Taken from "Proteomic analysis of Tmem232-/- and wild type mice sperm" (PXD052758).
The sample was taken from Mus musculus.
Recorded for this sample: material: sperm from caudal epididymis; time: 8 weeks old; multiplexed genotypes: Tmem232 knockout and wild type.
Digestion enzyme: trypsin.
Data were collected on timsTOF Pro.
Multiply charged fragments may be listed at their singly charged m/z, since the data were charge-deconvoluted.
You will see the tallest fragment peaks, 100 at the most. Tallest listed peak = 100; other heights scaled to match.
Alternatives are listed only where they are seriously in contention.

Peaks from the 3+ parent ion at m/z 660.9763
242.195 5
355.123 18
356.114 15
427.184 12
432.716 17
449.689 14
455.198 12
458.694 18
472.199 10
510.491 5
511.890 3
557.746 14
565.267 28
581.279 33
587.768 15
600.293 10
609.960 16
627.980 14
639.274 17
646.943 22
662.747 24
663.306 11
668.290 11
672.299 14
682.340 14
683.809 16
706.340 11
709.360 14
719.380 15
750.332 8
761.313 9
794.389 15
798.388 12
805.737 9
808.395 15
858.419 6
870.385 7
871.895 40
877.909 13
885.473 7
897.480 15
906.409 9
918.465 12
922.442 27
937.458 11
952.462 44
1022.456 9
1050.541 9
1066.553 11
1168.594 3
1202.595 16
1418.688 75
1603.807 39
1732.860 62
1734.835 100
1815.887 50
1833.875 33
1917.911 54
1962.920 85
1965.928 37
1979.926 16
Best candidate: M[Oxidation]TESVQSHIGSLNWGYR [almost certain, 99%]
Modified residues: oxidation on M1
Calculated mass: 1979.9160 Da
Precursor error: -4.5 ppm
Backbone bonds with an ion: 9 of 16
Organism: Mus musculus
Precursor neutral mass: 1979.907 Da
Order not shown by the fragments: S4-V5, Q6-S7, G10-S11, L12-N13, W14-R17
Peak identities:
449.69: b(8)-H2O++
458.69: b(8)++
581.28: y(4)+
709.36: y(12)++
761.31: b(7)-H2O+
808.40: y(6)+
858.42: y(15)-NH3++
952.46: y(8)+
1202.60: y(10)+
1603.81: y(14)+
1732.86: y(15)+
1815.89: y(16)-H2O+
1833.88: y(16)+